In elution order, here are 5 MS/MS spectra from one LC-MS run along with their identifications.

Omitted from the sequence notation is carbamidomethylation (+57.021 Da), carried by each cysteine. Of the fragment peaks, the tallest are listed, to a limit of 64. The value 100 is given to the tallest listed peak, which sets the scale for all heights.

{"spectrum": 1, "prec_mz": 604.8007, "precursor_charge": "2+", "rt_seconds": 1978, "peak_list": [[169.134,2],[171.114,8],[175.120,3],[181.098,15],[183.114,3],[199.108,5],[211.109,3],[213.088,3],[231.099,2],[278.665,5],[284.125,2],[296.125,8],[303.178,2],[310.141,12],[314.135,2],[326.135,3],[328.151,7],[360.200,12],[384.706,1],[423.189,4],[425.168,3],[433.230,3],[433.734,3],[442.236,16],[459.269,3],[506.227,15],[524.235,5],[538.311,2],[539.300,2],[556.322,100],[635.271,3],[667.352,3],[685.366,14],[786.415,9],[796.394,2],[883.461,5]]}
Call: (pyro)-QVDPTEPVGGAR
Probability: 0.99
Alternative assignments: none
Modified residues: cyclisation to pyroglutamate on the N-terminus | Bond coverage: 9 of 11 | Precursor neutral mass: 1207.587 Da
Identified fragments: 556.322 (y(6)), 442.236 (y(9)^2+), 181.098 (int PT-H2O), 506.227 (b(5)-H2O), 685.366 (y(7)), 310.141 (int PTE-H2O), 360.200 (y(4)), 786.415 (y(8)), 296.125 (int DPT-H2O), 171.114 (int PT-CO), 328.151 (int PTE), 199.108 (int PT), 883.461 (y(9)), 278.665 (y(6)^2+), 524.235 (b(5)), 423.189 (b(4)), 183.114 (a(2)), 635.271 (b(6)-H2O), 175.120 (y(1)), 326.135 (b(3)), 459.269 (y(5)), 667.352 (y(7)-H2O), 211.109 (b(2)), 433.230 (y(9)-H2O^2+), 213.088 (int DP), 314.135 (int DPT), 539.300 (y(6)-NH3), 303.178 (y(3)), 231.099 (int TE), 384.706 (y(8)-H2O^2+)

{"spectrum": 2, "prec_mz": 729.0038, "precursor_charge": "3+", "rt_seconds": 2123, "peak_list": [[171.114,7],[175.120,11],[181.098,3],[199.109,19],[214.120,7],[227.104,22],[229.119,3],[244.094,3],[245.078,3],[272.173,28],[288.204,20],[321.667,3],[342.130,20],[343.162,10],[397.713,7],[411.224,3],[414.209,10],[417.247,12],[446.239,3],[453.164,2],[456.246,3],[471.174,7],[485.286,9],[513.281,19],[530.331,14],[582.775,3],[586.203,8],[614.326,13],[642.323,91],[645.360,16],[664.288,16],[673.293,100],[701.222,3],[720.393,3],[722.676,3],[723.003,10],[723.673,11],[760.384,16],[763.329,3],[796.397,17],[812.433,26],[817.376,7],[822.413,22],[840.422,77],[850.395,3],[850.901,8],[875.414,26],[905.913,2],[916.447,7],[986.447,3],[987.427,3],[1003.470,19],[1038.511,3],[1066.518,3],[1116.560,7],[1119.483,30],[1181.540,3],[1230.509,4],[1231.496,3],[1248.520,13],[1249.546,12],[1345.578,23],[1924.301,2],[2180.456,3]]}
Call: REQVEPTPEDEDDDIELR
Probability: 0.99
Alternative assignments: none
Modified residues: none | Bond coverage: 14 of 17 | Precursor neutral mass: 2183.990 Da
Identified fragments: 673.293 (y(11)^2+), 642.323 (b(5)), 840.422 (b(7)), 1119.483 (y(9)), 812.433 (a(7)), 875.414 (y(7)), 1345.578 (y(11)), 822.413 (b(7)-H2O), 227.104 (int EP), 342.130 (int PED), 288.204 (y(2)), 513.281 (b(4)), 199.109 (int PT), 664.288 (y(11)-H2O^2+), 760.384 (y(6)), 645.360 (y(5)), 530.331 (y(4)), 1248.520 (y(10)), 614.326 (a(5)), 417.247 (y(3)), 175.120 (y(1)), 414.209 (b(3)), 723.003 (precursor-H2O^3+), 485.286 (a(4)), 586.203 (int PEDED), 471.174 (int PEDE), 171.114 (int PT-CO), 1230.509 (y(10)-H2O), 321.667 (b(5)^2+), 1181.540 (b(10)), 1066.518 (b(9)), 986.447 (y(8)-H2O), 245.078 (int ED), 1231.496 (y(10)-NH3), 181.098 (int PT-H2O), 987.427 (y(8)-NH3), 229.119 (int VE)

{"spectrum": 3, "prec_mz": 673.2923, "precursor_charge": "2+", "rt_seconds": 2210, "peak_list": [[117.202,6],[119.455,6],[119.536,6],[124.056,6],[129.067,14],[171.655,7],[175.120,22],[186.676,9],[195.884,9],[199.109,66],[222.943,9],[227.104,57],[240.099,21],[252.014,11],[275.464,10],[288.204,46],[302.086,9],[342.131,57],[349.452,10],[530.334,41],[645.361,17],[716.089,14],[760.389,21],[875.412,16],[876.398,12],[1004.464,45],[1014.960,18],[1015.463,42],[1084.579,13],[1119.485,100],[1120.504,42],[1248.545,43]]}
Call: PEDEDDDIELR
Probability: 0.99
Alternative assignments: none
Modified residues: none | Bond coverage: 9 of 10 | Precursor neutral mass: 1344.570 Da
Identified fragments: 1119.485 (y(9)), 199.109 (a(2)), 342.131 (b(3)), 227.104 (b(2)), 288.204 (y(2)), 1004.464 (y(8)), 1248.545 (y(10)), 530.334 (y(4)), 175.120 (y(1)), 760.389 (y(6)), 645.361 (y(5)), 875.412 (y(7))

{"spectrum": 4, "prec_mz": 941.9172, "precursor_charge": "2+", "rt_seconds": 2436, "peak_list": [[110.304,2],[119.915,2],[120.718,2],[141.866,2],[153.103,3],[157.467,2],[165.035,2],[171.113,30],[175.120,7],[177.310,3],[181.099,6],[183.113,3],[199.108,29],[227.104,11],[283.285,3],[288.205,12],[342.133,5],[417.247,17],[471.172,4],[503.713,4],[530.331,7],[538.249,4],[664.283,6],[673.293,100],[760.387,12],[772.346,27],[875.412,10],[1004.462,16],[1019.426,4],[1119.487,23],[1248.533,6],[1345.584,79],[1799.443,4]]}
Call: (pyro)-QVEPTPEDEDDDIELR
Probability: 0.99
Alternative assignments: none
Modified residues: cyclisation to pyroglutamate on the N-terminus | Bond coverage: 11 of 15 | Precursor neutral mass: 1881.820 Da
Identified fragments: 673.293 (y(11)^2+), 1345.584 (y(11)), 171.113 (int PT-CO), 199.108 (int PT), 772.346 (y(13)^2+), 1119.487 (y(9)), 417.247 (y(3)), 1004.462 (y(8)), 288.205 (y(2)), 760.387 (y(6)), 227.104 (int EP), 875.412 (y(7)), 530.331 (y(4)), 175.120 (y(1)), 1248.533 (y(10)), 664.283 (y(11)-H2O^2+), 181.099 (int PT-H2O), 342.133 (int PED), 471.172 (int PEDE), 538.249 (b(5)), 183.113 (a(2))

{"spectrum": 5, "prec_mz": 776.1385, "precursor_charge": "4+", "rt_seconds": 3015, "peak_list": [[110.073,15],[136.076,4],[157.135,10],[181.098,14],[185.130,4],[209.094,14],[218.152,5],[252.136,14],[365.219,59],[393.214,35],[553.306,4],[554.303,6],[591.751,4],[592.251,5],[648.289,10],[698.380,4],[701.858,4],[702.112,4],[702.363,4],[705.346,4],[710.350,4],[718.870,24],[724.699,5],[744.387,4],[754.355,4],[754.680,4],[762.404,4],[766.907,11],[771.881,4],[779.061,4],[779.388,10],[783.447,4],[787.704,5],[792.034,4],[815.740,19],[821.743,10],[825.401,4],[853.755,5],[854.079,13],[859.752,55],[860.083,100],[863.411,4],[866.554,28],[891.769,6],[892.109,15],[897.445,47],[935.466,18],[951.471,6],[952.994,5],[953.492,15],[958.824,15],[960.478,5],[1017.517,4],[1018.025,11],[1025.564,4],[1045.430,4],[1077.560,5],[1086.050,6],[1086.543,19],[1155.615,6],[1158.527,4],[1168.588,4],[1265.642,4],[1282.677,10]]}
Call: EPALIDQYHEGLSDHIQEELSHLEVAK via the M+1 peak
Probability: 0.90
Alternative assignments: none
Modified residues: none | Bond coverage: 12 of 26 | Precursor neutral mass: 3100.525 Da (M+1 peak)
Identified fragments: 860.083 (y(22)^3+ M+1), 859.752 (y(22)^3+), 897.445 (y(23)^3+), 393.214 (b(4)-H2O), 1086.543 (y(19)^2+ M+1), 958.824 (y(25)^3+), 110.073 (imm. H), 953.492 (y(17)^2+ M+1), 209.094 (b(2)-H2O), 766.907 (y(13)^2+), 1018.025 (y(18)^2+ M+1), 1282.677 (y(11)), 1086.050 (y(19)^2+), 952.994 (y(17)^2+), 218.152 (y(2)), 783.447 (y(7)), 1025.564 (y(9)), 1265.642 (y(11)-NH3), 136.076 (imm. Y), 1017.517 (y(18)^2+), 698.380 (y(12)^2+)

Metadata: This sample is of Homo sapiens origin. Peptides were fragmented with HCD.